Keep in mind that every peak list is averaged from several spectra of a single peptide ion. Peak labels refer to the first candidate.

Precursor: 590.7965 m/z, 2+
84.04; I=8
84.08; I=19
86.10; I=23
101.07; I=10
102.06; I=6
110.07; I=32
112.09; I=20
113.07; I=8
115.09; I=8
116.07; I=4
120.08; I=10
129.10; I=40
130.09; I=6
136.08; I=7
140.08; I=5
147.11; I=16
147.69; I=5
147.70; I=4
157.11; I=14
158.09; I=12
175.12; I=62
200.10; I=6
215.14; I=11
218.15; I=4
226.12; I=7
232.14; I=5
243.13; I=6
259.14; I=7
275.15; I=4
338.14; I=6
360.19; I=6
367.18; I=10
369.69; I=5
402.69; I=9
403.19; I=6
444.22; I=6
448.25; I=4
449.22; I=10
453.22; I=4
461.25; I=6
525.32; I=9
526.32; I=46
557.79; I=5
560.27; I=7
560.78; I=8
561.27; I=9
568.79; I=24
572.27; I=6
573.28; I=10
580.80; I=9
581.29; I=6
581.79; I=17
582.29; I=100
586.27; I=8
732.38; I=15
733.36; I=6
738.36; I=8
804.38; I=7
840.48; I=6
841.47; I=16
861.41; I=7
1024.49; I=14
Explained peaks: y1 = 175.12 | y4 = 448.25 | y6 = 732.38 | y8 = 1024.49 | b3 = 449.22 | b4 = 586.27 | b5^2+ = 367.18 | b6 = 804.38 | b6^2+ = 402.69 | b7^2+ = 453.22 | y1-18 = 157.11 | y1-17 = 158.09 | y2-17 = 259.14 | y3-17 = 360.19 | b7-18^2+ = 444.22 | p-18^2+ = 581.79 | p-17^2+ = 582.29 | imm. E-18 = 84.04 | imm. E = 102.06 | imm. H = 110.07 | imm. R-17 = 112.09 | imm. F = 120.08 | imm. Y = 136.08 | b6^2+ isotope = 403.19
First choice: RYEHFATTR (near certain)
Chemical formula: C52H77N17O15
Calculated monoisotopic mass: 1179.5785 Da
Backbone bonds with an ion: 7 of 8

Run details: This sample is of Escherichia coli origin. Fragmentation was carried out by HCD.